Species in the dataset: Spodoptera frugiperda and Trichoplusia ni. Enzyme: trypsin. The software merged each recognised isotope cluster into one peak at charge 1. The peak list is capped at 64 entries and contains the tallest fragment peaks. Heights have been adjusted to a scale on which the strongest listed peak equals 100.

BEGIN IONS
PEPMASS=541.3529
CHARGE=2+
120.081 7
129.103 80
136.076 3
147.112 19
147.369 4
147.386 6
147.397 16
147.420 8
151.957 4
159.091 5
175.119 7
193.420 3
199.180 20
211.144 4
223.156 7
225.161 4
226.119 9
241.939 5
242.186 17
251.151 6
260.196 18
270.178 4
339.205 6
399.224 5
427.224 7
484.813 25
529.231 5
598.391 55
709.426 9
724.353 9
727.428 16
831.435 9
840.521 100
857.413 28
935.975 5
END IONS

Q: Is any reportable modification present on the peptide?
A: No reportable modification.

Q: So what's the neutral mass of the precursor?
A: That works out to 1080.691 Da: (m/z − 1.00728) × 2.

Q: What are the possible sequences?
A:
1) LKLEPQILK | 99%

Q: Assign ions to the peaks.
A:
147.112  y1
260.196  y2
598.391  y5
727.428  y6
840.521  y7
484.813  y8++
242.186  b2
709.426  b6
129.103  y1-H2O
225.161  b2-NH3
226.119  internal PQ
339.205  internal PQI

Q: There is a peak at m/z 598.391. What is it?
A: m/z 598.391, ion y5, the last 5 residues (PQILK), charge 1+.

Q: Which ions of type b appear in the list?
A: b2 and b6.

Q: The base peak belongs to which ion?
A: m/z 840.521 is identified as y7, representing the last 7 residues (LEPQILK), charge 1+.